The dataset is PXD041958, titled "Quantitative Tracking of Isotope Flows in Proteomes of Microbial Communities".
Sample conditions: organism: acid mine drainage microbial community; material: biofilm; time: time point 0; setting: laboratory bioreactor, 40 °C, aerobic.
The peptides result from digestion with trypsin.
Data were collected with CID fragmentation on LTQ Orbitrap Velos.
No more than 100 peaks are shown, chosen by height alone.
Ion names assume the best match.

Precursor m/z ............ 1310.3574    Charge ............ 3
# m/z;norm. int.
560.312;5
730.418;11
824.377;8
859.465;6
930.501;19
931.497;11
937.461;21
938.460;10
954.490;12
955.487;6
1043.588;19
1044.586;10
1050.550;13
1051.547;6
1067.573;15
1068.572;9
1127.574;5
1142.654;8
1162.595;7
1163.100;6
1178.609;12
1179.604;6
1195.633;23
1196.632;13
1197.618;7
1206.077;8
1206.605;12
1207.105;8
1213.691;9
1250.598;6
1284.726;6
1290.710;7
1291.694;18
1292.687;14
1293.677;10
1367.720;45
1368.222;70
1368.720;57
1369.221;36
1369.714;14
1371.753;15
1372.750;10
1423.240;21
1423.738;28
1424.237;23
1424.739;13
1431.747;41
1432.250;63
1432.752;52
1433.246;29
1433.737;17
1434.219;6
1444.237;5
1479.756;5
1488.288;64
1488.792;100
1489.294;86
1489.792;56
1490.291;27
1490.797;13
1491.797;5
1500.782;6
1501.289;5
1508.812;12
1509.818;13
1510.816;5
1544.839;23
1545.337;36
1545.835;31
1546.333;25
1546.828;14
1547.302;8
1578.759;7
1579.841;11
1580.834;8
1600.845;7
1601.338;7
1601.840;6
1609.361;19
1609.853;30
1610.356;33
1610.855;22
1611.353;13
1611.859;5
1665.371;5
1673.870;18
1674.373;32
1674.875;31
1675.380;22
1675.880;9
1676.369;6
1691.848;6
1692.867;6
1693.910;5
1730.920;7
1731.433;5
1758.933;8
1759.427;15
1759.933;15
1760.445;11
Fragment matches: 1488.792 (y29²⁺+i), 1489.294 (y29²⁺+2i), 1368.222 (y27²⁺+i), 1488.288 (y29²⁺), 1432.250 (y28²⁺+i), 1368.720 (y27²⁺+2i), 1489.792 (y29²⁺+3i), 1432.752 (y28²⁺+2i), 1367.720 (y27²⁺), 1431.747 (y28²⁺), 1369.221 (y27²⁺+3i), 1545.337 (y30²⁺+i), 1610.356 (y31²⁺+2i), 1674.373 (y32²⁺+i), 1674.875 (y32²⁺+2i), 1545.835 (y30²⁺+2i), 1609.853 (y31²⁺+i), 1433.246 (y28²⁺+3i), 1423.738 (y28-NH3²⁺+i), 1546.333 (y30²⁺+3i), 1544.839 (y30²⁺), 1424.237 (y28-NH3²⁺+2i), 1195.633 (b11), 1675.380 (y32²⁺+3i), 1610.855 (y31²⁺+3i), 937.461 (b9-NH3), 1423.240 (y28-NH3²⁺), 1609.361 (y31²⁺), 1043.588 (y10), 930.501 (y9), 1673.870 (y32²⁺), 1291.694 (b12-NH3), 1759.427 (y34²⁺+i), 1067.573 (b10), 1371.753 (y14), 1759.933 (y34²⁺+2i), 1292.687 (b12-NH3+i), 1509.818 (y15+i), 1050.550 (b10-NH3), 1424.739 (y28-NH3²⁺+3i), 1196.632 (b11+i), 1178.609 (b11-NH3), 1508.812 (y15), 954.490 (b9), 730.418 (y7), 1760.445 (y34²⁺+3i), 1579.841 (y16), 931.497 (y9+i), 938.460 (b9-NH3+i), 1044.586 (y10+i), 1372.750 (y14+i), 1068.572 (b10+i), 1213.691 (y12), 1142.654 (y11), 1580.834 (y16+i), 824.377 (b8-NH3), 1758.933 (y34²⁺), 1162.595 (y23²⁺), 1601.338 (y31-NH3²⁺+i), 1600.845 (y31-NH3²⁺), 1290.710 (b12-H2O), 1197.618 (y24-NH3²⁺), 1179.604 (b11-NH3+i), 1284.726 (y13), 1051.547 (b10-NH3+i), 1601.840 (y31-NH3²⁺+2i), 955.487 (b9+i), 1163.100 (y23²⁺+i), 859.465 (y8), 1510.816 (y15+2i), 560.312 (y5), 1479.756 (y29-NH3²⁺)
Top hit: LGNQGLEEIIQLPLSAEESSQLAHSAAVIAEGISALNR, confident
Modified residues: none | Formula: C169H282N48O59 | Precursor mass error: -1.0 ppm | Share of listed intensity explained: 87% | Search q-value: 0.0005 | Precursor neutral mass: 3928.050 Da